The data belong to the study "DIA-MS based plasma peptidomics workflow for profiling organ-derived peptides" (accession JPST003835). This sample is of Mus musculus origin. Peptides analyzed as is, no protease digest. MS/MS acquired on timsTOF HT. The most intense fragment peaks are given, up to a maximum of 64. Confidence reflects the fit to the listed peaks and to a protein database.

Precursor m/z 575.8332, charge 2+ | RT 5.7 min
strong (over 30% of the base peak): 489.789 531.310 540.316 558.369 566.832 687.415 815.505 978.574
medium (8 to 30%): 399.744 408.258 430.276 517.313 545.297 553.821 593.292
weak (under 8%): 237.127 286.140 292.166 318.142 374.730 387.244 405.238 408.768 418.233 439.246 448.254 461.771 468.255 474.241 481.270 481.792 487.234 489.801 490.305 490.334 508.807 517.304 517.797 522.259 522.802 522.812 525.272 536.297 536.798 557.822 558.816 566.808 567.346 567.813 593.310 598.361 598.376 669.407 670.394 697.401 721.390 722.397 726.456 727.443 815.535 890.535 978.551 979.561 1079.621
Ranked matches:
1) ATYKEKRALA [99%]
Modifications: none
Elemental formula: C51H87N15O15
Theoretical neutral mass: 1149.6506 Da
Error: +1.1 ppm
Share of listed intensity explained: 73%
Backbone bonds with an ion: 8 of 9
Source protein: Succinate dehydrogenase [ubiquinone] iron-sulfur subunit, mitochondrial (Sdhb, Q9CQA3)
Organism: Mus musculus
Fragment annotation: 687.415 [y6], 566.832 [precursor-18(2+)], 815.505 [y7], 540.316 [y9(2+)], 531.310 [b9(2+)], 489.789 [y8(2+)], 558.369 [y5], 978.574 [y8], 408.258 [y7(2+)], 593.292 [b5], 430.276 [y4], 399.744 [y7-17(2+)], 522.802 [b9-17(2+)], 439.246 [b7(2+)], 1079.621 [y9], 481.270 [y8-17(2+)], 669.407 [y6-18], 318.142 [b3-18], 721.390 [b6], 522.259 [internal-TYKE], 670.394 [y6-17], 292.166 [internal-YK]